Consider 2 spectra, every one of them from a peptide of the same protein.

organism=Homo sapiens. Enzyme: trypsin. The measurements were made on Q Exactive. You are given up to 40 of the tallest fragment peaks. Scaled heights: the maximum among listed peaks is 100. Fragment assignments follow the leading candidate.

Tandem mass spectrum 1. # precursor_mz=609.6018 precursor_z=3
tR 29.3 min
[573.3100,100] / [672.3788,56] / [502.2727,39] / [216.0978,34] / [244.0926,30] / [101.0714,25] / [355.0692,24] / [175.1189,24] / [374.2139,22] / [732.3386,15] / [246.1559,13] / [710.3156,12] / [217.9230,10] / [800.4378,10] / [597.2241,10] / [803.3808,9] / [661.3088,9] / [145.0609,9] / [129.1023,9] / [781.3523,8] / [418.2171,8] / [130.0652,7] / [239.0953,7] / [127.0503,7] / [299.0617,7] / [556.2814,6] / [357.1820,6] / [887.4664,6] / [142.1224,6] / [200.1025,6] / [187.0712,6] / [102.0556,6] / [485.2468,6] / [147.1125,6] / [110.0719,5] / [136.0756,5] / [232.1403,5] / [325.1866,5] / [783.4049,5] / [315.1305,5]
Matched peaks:
Imm-Q	101.0714
Imm-E	102.0556
Imm-H	110.0719
y1	175.1189
y2	232.1403
y3	418.2171
b6	597.2241
y5	661.3088
b7	710.3156
y6	732.3386
b8	781.3523
y7	803.3808
Candidate peptides:
1. HGAEDSLADQAANEWGR - 90%

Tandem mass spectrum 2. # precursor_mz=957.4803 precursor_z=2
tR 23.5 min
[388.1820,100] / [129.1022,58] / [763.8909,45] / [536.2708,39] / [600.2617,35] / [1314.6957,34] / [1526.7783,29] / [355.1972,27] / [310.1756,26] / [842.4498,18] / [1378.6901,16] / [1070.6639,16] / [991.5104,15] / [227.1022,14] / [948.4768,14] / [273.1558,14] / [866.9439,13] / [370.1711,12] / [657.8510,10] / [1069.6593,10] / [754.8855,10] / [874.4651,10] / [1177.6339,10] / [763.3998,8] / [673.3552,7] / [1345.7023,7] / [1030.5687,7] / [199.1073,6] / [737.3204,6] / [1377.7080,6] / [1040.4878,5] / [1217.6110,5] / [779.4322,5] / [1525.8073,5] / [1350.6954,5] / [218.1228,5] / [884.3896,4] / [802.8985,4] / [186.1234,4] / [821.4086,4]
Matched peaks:
int. GK	186.1234
int. PE-CO	199.1073
int. PE	227.1022
b3	273.1558
y2	310.1756
int. PEK	355.1972
b4-H2O	370.1711
b4	388.1820
y4	536.2708
b6	600.2617
y11(2+)	657.8510
b7	737.3204
y13-H2O(2+)	754.8855
y13(2+)	763.8909
b15(2+)	802.8985
y14(2+)	821.4086
b16(2+)	866.9439
y8	874.4651
b8	884.3896
precursor-H2O(2+)	948.4768
y9	1030.5687
b9	1040.4878
y10	1177.6339
y11	1314.6957
a13	1350.6954
b13	1378.6901
y13	1526.7783
Candidate peptides:
1. SGKDPN[+0.9840]HFRPAGLPEKY - 98%

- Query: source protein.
  Serum amyloid A-1 protein (SAA1, P0DJI8).

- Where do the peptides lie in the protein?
  HGAEDSLADQAANEWGR (89-105), SGKDPNHFRPAGLPEKY (106-122).

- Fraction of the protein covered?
  28% of the protein: 34 of 122 residues.